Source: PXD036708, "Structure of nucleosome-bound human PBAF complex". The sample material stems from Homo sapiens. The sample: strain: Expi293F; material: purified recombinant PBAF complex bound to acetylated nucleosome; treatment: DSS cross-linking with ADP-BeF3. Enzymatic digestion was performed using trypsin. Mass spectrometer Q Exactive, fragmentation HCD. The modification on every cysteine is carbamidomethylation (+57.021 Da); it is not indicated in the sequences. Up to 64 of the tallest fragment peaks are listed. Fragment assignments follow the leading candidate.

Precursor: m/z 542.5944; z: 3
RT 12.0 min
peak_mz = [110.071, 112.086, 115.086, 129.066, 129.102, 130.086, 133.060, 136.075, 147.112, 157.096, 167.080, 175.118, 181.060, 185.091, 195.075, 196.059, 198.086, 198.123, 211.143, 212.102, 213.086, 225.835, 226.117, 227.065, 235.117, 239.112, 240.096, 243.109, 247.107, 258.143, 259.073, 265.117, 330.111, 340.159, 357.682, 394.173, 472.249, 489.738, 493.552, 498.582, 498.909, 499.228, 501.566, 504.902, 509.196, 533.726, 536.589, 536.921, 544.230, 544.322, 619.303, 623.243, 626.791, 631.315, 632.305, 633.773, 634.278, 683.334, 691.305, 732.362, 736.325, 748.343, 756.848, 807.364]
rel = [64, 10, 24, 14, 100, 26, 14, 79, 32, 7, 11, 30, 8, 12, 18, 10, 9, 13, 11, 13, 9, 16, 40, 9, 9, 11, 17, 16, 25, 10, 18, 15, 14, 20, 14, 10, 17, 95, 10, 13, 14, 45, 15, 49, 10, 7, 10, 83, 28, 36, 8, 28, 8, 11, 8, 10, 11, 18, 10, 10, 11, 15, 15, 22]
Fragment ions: 133.06 y1; 756.85 y13++; 504.90 y13+++; 211.14 b2; 619.30 b11++; 683.33 b12++; 243.11 y2-H2O; 499.23 y4-H2O; 536.59 precursor-H2O+++; 536.92 precursor-NH3+++; 110.07 imm. H
Interpretation: IPQNPSPHTHQQQN
Reliability: 50%
Neutral mass: 1624.761 Da